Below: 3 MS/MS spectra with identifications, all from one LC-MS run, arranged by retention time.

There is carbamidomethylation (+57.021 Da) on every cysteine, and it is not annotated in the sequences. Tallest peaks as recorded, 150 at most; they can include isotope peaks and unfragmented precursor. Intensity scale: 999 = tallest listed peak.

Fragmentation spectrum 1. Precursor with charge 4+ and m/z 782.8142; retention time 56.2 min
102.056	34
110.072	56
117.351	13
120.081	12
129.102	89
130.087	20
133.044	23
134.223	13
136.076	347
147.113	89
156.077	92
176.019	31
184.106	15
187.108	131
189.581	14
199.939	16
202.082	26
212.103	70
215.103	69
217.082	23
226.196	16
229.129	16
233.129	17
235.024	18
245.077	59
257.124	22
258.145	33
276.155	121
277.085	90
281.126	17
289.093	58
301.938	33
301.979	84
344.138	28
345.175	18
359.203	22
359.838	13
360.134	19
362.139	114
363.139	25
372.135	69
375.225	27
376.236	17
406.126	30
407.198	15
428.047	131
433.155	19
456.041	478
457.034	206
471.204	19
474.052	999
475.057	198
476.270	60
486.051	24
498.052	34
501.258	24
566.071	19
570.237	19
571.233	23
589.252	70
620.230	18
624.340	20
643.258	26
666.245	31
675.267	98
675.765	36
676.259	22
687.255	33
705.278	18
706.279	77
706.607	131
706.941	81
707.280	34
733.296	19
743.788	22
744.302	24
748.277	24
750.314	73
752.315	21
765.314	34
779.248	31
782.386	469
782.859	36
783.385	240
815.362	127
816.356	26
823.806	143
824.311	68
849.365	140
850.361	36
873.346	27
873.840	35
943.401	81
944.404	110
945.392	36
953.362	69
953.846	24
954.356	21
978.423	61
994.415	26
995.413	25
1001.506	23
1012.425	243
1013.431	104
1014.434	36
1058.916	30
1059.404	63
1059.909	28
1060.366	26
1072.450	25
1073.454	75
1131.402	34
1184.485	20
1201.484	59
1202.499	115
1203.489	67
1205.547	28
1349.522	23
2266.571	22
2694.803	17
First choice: DETKDPYYPNCVCINQASGHDCSCTH - 99%
Mass error: +3.6 ppm
Explained peaks:
102.056: imm(E)
110.072: imm(H)
133.044: imm(C(cam))
136.076: imm(Y)
156.077: y(1)
217.082: a(2)
245.077: b(2)
257.124: y(2)
345.175: internal-TKD
372.135: internal-PNC
471.204: internal-PNCV
571.233: b(5)-H2O
589.252: b(5)
687.255: y(12)(2+)
706.279: y(18)(3+)
733.296: b(12)-NH3(2+)
743.788: y(13)(2+)
779.248: y(6)
823.806: y(14)(2+)
824.311: y(14)(2+) M+1
849.365: b(7)
850.361: b(7) M+1
873.346: y(15)(2+)
873.840: y(15)(2+) M+1
953.362: y(16)(2+)
994.415: b(8)-H2O
995.413: b(8)-H2O M+1
1012.425: b(8)
1013.431: b(8) M+1
1014.434: b(8) M+2
1058.916: y(18)(2+)
1060.366: y(9)
1131.402: y(10)
Probably mixed in: DVM(ox)EECCFTVEK, 2+, precursor 781.81. Ions: y(1) 147.113, b(2) 215.103, y(2) 276.155, b(3) 362.139, y(3) 375.225, y(4) 476.270, b(5) 620.230, y(7) 943.401, y(8) 1072.450, y(9) 1201.484

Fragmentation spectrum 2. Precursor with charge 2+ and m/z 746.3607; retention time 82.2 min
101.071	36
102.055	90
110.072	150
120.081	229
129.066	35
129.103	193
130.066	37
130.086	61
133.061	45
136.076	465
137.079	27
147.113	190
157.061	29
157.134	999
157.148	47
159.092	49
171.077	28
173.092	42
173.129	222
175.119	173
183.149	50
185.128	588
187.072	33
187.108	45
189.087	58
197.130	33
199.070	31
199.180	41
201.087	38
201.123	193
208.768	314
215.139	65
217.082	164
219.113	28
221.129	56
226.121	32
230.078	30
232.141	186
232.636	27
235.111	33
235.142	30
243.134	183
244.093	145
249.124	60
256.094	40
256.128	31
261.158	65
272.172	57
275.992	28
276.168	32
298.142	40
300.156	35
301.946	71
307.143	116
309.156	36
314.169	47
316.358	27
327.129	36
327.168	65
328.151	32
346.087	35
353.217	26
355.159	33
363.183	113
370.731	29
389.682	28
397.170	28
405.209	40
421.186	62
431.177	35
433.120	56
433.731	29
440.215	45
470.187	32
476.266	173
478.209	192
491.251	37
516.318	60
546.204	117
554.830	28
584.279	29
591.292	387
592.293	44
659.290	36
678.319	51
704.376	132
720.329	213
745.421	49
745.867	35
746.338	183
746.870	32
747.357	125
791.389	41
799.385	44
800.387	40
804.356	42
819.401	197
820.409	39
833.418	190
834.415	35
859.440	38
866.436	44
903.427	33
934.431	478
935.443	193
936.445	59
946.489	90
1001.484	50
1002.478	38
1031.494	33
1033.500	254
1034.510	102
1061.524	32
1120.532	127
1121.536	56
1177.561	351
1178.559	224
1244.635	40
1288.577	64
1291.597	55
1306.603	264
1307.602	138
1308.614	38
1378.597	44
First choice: LSDDDLLELGNCK - 90%
Mass error: +9.8 ppm
Explained peaks:
102.055: imm(E)
129.103: y(1)-H2O
130.086: y(1)-NH3
147.113: y(1)
173.129: a(2)
201.123: b(2)
298.142: b(3)-H2O
300.156: internal-ELG
307.143: y(2)
346.087: internal-DDD
421.186: y(3)
431.177: b(4)
433.120: internal-SDDD
478.209: y(4)
546.204: b(5)
591.292: y(5)
592.293: y(5) M+1
659.290: b(6)
720.329: y(6)
833.418: y(7)
834.415: y(7) M+1
1061.524: y(9)
Probably mixed in: AIEGSVDDLDLMGR, 2+, precursor 745.86. Ions: y(1) 175.119, b(2) 185.128, y(2) 232.141, b(3) 314.169, y(3) 363.183, y(4) 476.266, y(6) 704.376, y(7) 819.401, y(8) 934.431, y(9) 1033.500, y(10) 1120.532

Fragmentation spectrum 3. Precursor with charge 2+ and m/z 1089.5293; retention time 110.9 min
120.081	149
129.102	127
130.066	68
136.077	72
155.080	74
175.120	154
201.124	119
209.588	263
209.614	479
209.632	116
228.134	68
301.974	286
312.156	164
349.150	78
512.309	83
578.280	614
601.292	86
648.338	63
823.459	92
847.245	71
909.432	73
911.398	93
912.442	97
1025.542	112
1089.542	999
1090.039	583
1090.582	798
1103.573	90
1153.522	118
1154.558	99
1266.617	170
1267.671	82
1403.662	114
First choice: TFLGQDLHLLESMEFNQR - 90%
Mass error: -6.2 ppm
Explained peaks:
120.081: imm(F)
175.120: y(1)
911.398: y(7)
912.442: b(8)
1025.542: b(9)
1153.522: y(9)
1266.617: y(10)
1267.671: b(11)
1403.662: y(11)

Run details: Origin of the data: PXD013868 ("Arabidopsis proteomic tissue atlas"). Species of origin: Arabidopsis thaliana. Atlas of the proteome and phosphoproteome of 30 tissues of Arabidopsis thaliana Col-0, with protein complex profiling by size-exclusion chromatography in leaf, flower and root, and a seed protein chase experiment with cycloheximide or MG132 over 8 to 24 h. Each sample was deeply fractionated offline, so runs are fractions of samples. Recorded for this sample: strain: Columbia-0; genotype: wild type. Protein cleavage by trypsin. The mass spectrometer used was Q Exactive HF, with HCD as the fragmentation method.